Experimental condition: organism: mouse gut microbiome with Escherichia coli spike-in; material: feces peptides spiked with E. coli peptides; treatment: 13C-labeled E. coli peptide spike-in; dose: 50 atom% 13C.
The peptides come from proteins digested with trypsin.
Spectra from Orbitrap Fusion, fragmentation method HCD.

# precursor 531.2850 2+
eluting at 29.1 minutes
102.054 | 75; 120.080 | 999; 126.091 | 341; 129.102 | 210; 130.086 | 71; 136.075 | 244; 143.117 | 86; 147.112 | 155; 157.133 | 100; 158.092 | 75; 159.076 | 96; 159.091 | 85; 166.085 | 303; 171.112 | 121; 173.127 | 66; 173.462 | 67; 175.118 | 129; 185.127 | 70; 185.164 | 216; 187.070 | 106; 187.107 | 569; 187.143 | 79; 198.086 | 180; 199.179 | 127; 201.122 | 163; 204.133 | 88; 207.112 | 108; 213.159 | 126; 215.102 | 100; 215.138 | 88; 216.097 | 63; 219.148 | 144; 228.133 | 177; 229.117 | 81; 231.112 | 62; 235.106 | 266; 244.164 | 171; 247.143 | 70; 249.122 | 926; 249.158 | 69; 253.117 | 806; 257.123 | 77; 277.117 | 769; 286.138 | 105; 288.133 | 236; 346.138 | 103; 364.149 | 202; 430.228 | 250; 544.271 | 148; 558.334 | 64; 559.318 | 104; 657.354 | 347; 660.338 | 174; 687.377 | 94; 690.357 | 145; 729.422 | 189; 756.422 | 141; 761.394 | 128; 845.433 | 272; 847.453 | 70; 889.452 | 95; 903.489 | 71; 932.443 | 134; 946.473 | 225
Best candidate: GTFVINPEGK
Assignment confidence: 0.99
Competing matches: none
Modifications: none | Error: +0.1 ppm | Explained intensity: 28% | Cleavages seen: 7 of 9 | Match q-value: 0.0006 | Observed mass: 1060.555 Da | Order not fixed by the main ion series: G1-T2, P7-E8
Identified fragments:
102.054 | 75 immonium E; 120.080 | 999 immonium F; 126.091 | 341 unknown; 129.102 | 210 y1-H2O; 130.086 | 71 y1-NH3; 136.075 | 244 unknown; 143.117 | 86 unknown; 147.112 | 155 y1; 157.133 | 100 unknown; 158.092 | 75 unknown; 159.076 | 96 b2; 159.091 | 85 unknown; 166.085 | 303 unknown; 171.112 | 121 unknown; 173.127 | 66 unknown; 173.462 | 67 unknown; 175.118 | 129 unknown; 185.127 | 70 unknown; 185.164 | 216 unknown; 187.070 | 106 unknown; 187.107 | 569 y2-NH3; 187.143 | 79 unknown; 198.086 | 180 unknown; 199.179 | 127 unknown; 201.122 | 163 unknown; 204.133 | 88 y2; 207.112 | 108 unknown; 213.159 | 126 unknown; 215.102 | 100 unknown; 215.138 | 88 unknown; 216.097 | 63 unknown; 219.148 | 144 unknown; 228.133 | 177 unknown; 229.117 | 81 unknown; 231.112 | 62 unknown; 235.106 | 266 unknown; 244.164 | 171 unknown; 247.143 | 70 unknown; 249.122 | 926 unknown; 249.158 | 69 unknown; 253.117 | 806 unknown; 257.123 | 77 unknown; 277.117 | 769 unknown; 286.138 | 105 unknown; 288.133 | 236 b3-H2O; 346.138 | 103 unknown; 364.149 | 202 unknown; 430.228 | 250 y4; 544.271 | 148 y5; 558.334 | 64 unknown; 559.318 | 104 unknown; 657.354 | 347 y6; 660.338 | 174 unknown; 687.377 | 94 unknown; 690.357 | 145 unknown; 729.422 | 189 unknown; 756.422 | 141 y7; 761.394 | 128 unknown; 845.433 | 272 unknown; 847.453 | 70 unknown; 889.452 | 95 unknown; 903.489 | 71 y8; 932.443 | 134 unknown; 946.473 | 225 unknown